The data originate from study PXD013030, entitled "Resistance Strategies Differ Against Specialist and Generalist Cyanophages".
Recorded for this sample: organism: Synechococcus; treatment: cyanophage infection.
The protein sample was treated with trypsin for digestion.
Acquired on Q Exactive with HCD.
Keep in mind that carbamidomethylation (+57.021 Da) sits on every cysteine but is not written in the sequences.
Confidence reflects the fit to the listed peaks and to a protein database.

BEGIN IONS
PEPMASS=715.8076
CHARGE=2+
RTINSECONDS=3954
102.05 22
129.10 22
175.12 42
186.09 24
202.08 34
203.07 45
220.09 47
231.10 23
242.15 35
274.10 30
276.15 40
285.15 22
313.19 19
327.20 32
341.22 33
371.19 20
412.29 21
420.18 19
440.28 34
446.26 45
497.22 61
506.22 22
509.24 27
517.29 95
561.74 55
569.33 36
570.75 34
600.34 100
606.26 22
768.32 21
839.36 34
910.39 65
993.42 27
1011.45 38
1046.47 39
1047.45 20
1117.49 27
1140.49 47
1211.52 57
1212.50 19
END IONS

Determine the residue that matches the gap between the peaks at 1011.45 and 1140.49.
The interval measures 129.04 and matches glutamate (E), residue mass 129.04.

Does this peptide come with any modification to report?
Modifications to report: none.

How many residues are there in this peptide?
It contains 15 residues.

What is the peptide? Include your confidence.
SNHGLSGDAATEANS
Est. probability: 0.99
Alternative assignments: n/a

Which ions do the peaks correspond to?
102.05 E immonium; 186.09 int AN; 202.08 b2; 203.07 y2-NH3; 220.09 y2; 231.10 int TE; 274.10 y3-NH3; 420.18 b9++; 497.22 b11-H2O++; 506.22 b11++; 509.24 b5; 561.74 b12-H2O++; 570.75 b12++; 606.26 b13++; 768.32 b8; 839.36 b9; 910.39 b10; 993.42 b11-H2O; 1011.45 b11; 1140.49 b12; 1211.52 b13; 1212.50 y13-NH3